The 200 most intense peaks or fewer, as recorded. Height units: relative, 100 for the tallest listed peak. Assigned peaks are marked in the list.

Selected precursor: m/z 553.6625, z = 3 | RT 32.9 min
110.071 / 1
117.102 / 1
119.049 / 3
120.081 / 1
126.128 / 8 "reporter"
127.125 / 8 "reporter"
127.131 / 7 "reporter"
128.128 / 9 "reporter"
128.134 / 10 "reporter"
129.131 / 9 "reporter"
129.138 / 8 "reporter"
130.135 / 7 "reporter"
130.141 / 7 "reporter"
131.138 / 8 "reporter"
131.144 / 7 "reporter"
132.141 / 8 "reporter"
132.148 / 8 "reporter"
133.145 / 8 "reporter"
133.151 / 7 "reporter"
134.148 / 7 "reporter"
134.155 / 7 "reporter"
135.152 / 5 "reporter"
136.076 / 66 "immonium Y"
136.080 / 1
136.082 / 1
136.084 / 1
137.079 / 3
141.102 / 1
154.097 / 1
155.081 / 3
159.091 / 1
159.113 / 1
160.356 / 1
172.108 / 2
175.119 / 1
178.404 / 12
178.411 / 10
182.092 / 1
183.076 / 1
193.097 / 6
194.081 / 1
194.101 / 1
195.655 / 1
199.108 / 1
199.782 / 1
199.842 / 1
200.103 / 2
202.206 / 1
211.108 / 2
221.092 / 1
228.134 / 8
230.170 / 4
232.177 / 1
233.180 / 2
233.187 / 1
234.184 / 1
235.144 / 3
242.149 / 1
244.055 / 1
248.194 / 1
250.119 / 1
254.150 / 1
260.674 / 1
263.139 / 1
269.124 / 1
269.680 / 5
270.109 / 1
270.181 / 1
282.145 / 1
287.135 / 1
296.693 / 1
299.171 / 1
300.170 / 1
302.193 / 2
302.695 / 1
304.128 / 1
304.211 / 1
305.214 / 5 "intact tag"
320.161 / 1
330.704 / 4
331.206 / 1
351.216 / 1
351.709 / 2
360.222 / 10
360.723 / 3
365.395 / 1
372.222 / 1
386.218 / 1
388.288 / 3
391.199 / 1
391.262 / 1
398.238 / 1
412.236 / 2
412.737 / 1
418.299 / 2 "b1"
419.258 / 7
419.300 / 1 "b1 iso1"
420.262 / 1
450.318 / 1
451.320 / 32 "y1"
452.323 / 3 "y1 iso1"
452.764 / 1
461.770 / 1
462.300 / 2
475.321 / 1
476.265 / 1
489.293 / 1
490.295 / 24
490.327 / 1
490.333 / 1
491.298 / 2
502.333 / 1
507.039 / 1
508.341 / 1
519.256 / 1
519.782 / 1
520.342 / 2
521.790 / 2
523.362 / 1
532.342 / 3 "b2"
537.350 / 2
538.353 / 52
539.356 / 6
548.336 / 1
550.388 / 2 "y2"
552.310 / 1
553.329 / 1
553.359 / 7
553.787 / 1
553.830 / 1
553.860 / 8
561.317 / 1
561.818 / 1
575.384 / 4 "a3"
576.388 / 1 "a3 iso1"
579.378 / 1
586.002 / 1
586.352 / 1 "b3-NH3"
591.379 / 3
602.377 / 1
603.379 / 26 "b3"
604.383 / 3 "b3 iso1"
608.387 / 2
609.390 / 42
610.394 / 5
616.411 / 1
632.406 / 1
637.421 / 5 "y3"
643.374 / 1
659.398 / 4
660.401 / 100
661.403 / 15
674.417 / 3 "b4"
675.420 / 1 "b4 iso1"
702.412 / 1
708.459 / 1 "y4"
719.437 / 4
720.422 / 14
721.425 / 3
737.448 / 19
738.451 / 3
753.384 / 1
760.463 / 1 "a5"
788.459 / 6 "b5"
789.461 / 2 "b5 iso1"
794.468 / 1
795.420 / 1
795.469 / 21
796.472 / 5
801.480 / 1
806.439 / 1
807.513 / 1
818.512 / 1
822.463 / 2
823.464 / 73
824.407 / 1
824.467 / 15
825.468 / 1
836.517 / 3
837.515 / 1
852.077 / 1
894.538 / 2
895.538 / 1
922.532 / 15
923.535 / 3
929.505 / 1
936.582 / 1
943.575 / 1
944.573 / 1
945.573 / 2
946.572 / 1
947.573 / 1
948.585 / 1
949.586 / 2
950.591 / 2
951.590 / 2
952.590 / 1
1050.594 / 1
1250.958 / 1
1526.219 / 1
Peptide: [TMTpro]-INAANYASVK[TMTpro], almost certain
PTMs: a TMTpro tag on the N-terminus and a TMTpro tag on K10; Chemical formula: C62[13C]14H125N15[15N]4O21; Theoretical neutral mass: 1657.9649 Da; Precursor mass error: +0.5 ppm; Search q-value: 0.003; From protein: Putative protein-lysine deacylase ABHD14B (ABHD14B, Q96IU4); Species: Homo sapiens; Observed mass: 1657.966 Da

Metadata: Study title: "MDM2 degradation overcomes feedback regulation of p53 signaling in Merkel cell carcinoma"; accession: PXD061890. Organism(s): Homo sapiens. Proteins were subjected to digestion with trypsin. Spectra were recorded on Orbitrap Fusion Lumos using HCD fragmentation.